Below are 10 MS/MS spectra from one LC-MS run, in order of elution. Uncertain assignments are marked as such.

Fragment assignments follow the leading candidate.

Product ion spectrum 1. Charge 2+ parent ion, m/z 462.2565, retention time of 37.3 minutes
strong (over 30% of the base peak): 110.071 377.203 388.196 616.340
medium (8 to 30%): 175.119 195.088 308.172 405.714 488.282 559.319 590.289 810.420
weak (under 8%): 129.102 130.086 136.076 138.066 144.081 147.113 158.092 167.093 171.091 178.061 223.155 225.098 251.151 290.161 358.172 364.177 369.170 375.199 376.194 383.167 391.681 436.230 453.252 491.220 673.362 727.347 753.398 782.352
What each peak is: {"imm H": 110.071, "y1-NH3": 158.092, "y1": 175.119, "a2": 223.155, "b2": 251.151, "b3-H2O": 290.161, "b3": 308.172, "b8^2": 375.199, "prec-H2O^2": 453.252, "y6": 616.340, "y7": 673.362}
ID: HLGSISPGR [70%]

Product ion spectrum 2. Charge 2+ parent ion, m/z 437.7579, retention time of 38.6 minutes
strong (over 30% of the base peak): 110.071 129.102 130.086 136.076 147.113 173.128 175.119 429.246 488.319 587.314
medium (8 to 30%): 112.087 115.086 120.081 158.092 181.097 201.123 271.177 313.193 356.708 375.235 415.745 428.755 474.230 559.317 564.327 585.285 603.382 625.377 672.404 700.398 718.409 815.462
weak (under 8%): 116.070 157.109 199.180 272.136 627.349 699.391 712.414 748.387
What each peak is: {"imm R-NH3": 112.087, "y1-H2O": 157.109, "y1-NH3": 158.092, "y1": 175.119, "y2-NH3": 271.177, "b2": 272.136, "prec-H2O^2": 428.755, "prec-NH3^2": 429.246, "b4": 474.230, "a5": 559.317, "b5": 587.314, "y5": 603.382, "a6": 672.404, "b6": 700.398, "y6": 718.409}
ID: RDTTLLR [99%]
Modifications: none
Mass error: -2.2 ppm
Bond coverage: 5 of 6

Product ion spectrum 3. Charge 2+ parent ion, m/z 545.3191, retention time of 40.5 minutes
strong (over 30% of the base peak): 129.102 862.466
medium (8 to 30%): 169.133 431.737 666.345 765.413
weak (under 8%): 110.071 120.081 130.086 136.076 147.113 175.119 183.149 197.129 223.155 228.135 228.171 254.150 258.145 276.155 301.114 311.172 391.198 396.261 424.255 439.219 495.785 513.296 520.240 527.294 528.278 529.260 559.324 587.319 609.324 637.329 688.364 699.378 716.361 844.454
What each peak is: {"y1-H2O": 129.102, "y1-NH3": 130.086, "imm Y": 136.076, "y1": 147.113, "int. PV-CO": 169.133, "int. PV": 197.129, "int. GGI": 228.135, "b2": 228.171, "int. PVG": 254.150, "y2-H2O": 258.145, "y2": 276.155, "int. PVGG": 311.172, "int. GGIY": 391.198, "int. PVGGI": 424.255, "y8^2": 431.737, "y3": 439.219, "y9^2": 495.785, "int. PVGGIY": 587.319, "y5": 609.324, "y6": 666.345, "y7": 765.413, "y8-H2O": 844.454, "y8": 862.466}
ID: VKPVGGIYEK [99%]
Modifications: none
Mass error: +0.6 ppm
Bond coverage: 8 of 9

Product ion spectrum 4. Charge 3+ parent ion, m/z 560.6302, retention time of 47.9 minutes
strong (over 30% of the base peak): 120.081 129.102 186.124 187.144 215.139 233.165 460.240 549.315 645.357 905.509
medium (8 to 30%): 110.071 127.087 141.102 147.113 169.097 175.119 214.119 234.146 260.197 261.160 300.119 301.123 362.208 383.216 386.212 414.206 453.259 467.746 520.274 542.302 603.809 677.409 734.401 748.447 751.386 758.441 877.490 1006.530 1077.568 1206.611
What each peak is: {"imm H": 110.071, "imm F": 120.081, "y1-H2O": 129.102, "y1": 147.113, "a2": 186.124, "b2": 214.119, "y5": 549.315, "y11^2": 603.809, "y6": 677.409, "y7": 748.447, "y8": 877.490, "y9": 1006.530, "y10": 1077.568, "y11": 1206.611}
ID: NVFIEAEEAKPPHAK [99%]
Modifications: none
Mass error: +0.5 ppm
Bond coverage: 9 of 14
Apparently also in the isolation window: TLFLGKPESK (2+, m/z 560.32): b2 215.139, y2 234.146, b3 362.208, y4 460.240, y6 645.357, y7 758.441, y8 905.509

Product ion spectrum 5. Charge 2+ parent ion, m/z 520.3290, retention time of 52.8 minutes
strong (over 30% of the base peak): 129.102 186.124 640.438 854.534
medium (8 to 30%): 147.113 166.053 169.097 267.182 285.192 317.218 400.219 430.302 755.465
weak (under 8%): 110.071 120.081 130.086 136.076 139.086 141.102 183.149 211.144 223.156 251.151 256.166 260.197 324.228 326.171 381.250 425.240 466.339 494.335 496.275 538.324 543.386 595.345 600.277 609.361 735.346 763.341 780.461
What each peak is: {"y1-H2O": 129.102, "y1-NH3": 130.086, "y1": 147.113, "b2-NH3": 169.097, "int. PL-CO": 183.149, "b2": 186.124, "int. PL": 211.144, "y2": 260.197, "b3-H2O": 267.182, "b3": 285.192, "y3": 317.218, "int. PLI": 324.228, "int. DPL": 326.171, "int. PLIG": 381.250, "b4": 400.219, "int. VDPL": 425.240, "y4": 430.302, "int. PLIGL": 494.335, "y5": 543.386, "y6": 640.438, "y7": 755.465, "b8": 780.461, "y8": 854.534}
ID: GKVDPLIGLK [50%]; alternatively GKVDPLLGLK [50%]
These differ only by I and L, which have the same mass.

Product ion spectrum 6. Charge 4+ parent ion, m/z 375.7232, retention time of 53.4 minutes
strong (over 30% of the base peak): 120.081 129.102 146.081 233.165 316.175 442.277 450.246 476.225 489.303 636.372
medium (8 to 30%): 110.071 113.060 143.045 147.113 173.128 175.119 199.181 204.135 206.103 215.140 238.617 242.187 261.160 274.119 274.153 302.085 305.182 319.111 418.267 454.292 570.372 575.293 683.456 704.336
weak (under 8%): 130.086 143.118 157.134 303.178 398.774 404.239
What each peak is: {"imm F": 120.081, "y1": 175.119, "b4^2": 238.617, "y7^2": 398.774, "y4": 442.277, "y8-H2O^2": 454.292, "b4": 476.225, "y5": 570.372, "b5": 575.293, "y6": 683.456, "b6": 704.336}
ID: FRGDVEILKPGLR [99%]
Modifications: none
Mass error: +1.1 ppm
Bond coverage: 7 of 12

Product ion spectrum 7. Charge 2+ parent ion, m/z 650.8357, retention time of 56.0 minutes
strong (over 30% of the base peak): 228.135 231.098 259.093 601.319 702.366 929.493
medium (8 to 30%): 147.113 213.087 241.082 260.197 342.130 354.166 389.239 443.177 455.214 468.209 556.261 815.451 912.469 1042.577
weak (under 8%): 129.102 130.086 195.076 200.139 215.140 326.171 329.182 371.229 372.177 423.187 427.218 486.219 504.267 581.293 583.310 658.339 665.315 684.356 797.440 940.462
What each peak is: {"y1-H2O": 129.102, "y1-NH3": 130.086, "y1": 147.113, "int. IN-CO": 200.139, "int. PD": 213.087, "int. LT": 215.140, "int. IN": 228.135, "a2": 231.098, "b2-H2O": 241.082, "b2": 259.093, "y2": 260.197, "int. NLT": 329.182, "int. PDE": 342.130, "b3-H2O": 354.166, "y3-H2O": 371.229, "b3": 372.177, "y3": 389.239, "int. LTPD": 427.218, "int. TPDE": 443.177, "int. PDEI": 455.214, "b4-H2O": 468.209, "b4": 486.219, "y4": 504.267, "b5-H2O": 581.293, "y5-H2O": 583.310, "y5": 601.319, "y6-H2O": 684.356, "y6": 702.366, "y7-H2O": 797.440, "y7": 815.451, "y8-NH3": 912.469, "y8": 929.493, "y9": 1042.577}
ID: EEINLTPDEIK [99%]
Modifications: none
Mass error: +0.8 ppm
Bond coverage: 9 of 10

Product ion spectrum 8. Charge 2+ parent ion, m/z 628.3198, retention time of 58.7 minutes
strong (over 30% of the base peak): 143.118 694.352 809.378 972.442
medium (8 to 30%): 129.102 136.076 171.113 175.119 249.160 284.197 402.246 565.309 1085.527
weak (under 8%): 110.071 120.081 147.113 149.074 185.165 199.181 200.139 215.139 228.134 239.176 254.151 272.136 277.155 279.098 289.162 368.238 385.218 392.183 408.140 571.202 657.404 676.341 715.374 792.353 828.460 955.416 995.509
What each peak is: {"imm Y": 136.076, "a2": 143.118, "b2": 171.113, "y1": 175.119, "int. IN-CO": 200.139, "int. IN": 228.134, "int. IY-CO": 249.160, "y2-NH3": 272.136, "int. IY": 277.155, "int. YD": 279.098, "b3": 284.197, "y2": 289.162, "y3-NH3": 385.218, "int. IYD": 392.183, "y3": 402.246, "int. YDE": 408.140, "y4": 565.309, "int. YDEY": 571.202, "y5-H2O": 676.341, "y5": 694.352, "y6-NH3": 792.353, "y6": 809.378, "y7-NH3": 955.416, "y7": 972.442, "y8": 1085.527}
ID: GLIYDEYINR [99%]
Modifications: none
Mass error: +0.5 ppm
Bond coverage: 8 of 9

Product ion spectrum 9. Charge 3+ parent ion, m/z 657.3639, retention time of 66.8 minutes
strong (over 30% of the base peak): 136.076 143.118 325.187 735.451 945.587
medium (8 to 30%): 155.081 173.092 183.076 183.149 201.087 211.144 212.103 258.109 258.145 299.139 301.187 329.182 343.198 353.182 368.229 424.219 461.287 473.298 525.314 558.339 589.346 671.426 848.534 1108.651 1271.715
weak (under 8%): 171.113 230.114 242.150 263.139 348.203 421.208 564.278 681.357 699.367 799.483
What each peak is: {"imm Y": 136.076, "int. GI-CO": 143.118, "int. GI": 171.113, "a2": 173.092, "b2-H2O": 183.076, "int. PL-CO": 183.149, "b2": 201.087, "int. PL": 211.144, "a3": 230.114, "int. LQ": 242.150, "b3": 258.109, "y2-NH3": 258.145, "int. VY": 263.139, "int. GIAS": 329.182, "int. IASA": 343.198, "int. PLH": 348.203, "b4-H2O": 353.182, "y6^2": 368.229, "int. SAVY": 421.208, "b5-H2O": 424.219, "int. LPLH": 461.287, "y8^2": 473.298, "y4": 525.314, "int. PLPLH": 558.339, "int. PLHLQ": 589.346, "int. PLPLHL": 671.426, "b8-H2O": 681.357, "b8": 699.367, "y6": 735.451, "y7": 848.534, "y8": 945.587, "y9": 1108.651, "y10": 1271.715}
ID: EAGIASAVYYPLPLHLQK [90%]
Modifications: none
Mass error: +1.3 ppm
Bond coverage: 8 of 17

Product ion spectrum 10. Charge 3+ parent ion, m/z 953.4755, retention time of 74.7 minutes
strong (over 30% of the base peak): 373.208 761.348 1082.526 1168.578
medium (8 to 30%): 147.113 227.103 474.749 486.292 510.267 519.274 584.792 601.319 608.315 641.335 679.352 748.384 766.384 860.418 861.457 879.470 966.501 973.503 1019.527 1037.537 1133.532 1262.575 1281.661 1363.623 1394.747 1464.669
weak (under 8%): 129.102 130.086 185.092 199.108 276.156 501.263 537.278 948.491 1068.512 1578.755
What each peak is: {"y1-H2O": 129.102, "y1-NH3": 130.086, "y1": 147.113, "int. PE-CO": 199.108, "int. PE": 227.103, "y2": 276.156, "y3": 373.208, "b10-H2O^2": 474.749, "y4": 486.292, "b11-H2O^2": 510.267, "b11^2": 519.274, "b5": 537.278, "b12^2": 584.792, "y5": 601.319, "b6": 608.315, "b13^2": 641.335, "b7": 679.352, "y6": 761.348, "b8": 766.384, "y7": 860.418, "b9-H2O": 861.457, "b9": 879.470, "b10-H2O": 948.491, "b10": 966.501, "y8": 973.503, "b11-H2O": 1019.527, "b11": 1037.537, "y9": 1133.532, "b12": 1168.578, "y10": 1262.575, "b13": 1281.661, "y11": 1363.623, "b14": 1394.747, "y12": 1464.669}
ID: SALQHAASISAMLLTTEC(cam)LVC(cam)DLPEK [99%]
Modifications: carbamidomethylation on C18 and carbamidomethylation on C21
Mass error: +0.8 ppm
Bond coverage: 21 of 25

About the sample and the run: Derived from Dehalobacter restrictus. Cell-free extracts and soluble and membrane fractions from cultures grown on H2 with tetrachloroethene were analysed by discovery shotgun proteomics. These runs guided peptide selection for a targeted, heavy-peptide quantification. Sonication lysis, ultracentrifugation into soluble and membrane fractions, RapiGest, reduction/alkylation, Trypsin/LysC digestion, C18 stage tip; nanoLC C18 150 min gradient on Orbitrap Exploris 480, DDA top10 HCD. The proteins underwent trypsin digestion. Mass spectrometer: Orbitrap Exploris 480. Fragmentation method: HCD.